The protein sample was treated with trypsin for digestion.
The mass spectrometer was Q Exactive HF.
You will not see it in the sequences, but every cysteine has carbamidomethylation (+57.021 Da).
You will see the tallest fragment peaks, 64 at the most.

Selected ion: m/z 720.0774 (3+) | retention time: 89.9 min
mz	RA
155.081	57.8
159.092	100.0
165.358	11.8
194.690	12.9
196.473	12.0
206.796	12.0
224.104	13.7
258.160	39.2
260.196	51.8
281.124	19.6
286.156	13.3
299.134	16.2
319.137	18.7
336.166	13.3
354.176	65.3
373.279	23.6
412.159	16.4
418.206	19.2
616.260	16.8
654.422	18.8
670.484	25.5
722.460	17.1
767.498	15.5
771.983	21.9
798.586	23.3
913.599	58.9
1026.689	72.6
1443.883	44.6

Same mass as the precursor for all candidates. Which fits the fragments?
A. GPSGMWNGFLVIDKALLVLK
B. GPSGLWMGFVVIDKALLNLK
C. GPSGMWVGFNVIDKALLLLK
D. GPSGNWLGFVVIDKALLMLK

C, which is GPSGMWVGFNVIDKALLLLK.

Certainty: 99%
Fragment ions:
y2	260.196
y3	373.279
y6	670.484
y7	798.586
y8	913.599
y9	1026.689
y13	1443.883
y13^2+	722.460
y14^2+	771.983
b2	155.081
b4	299.134
b6	616.260
b3-18	224.104
b4-18	281.124
b5-18	412.159
WV-28 internal	258.160
WV internal	286.156
GFN internal	319.137
VGFN internal	418.206
imm. W	159.092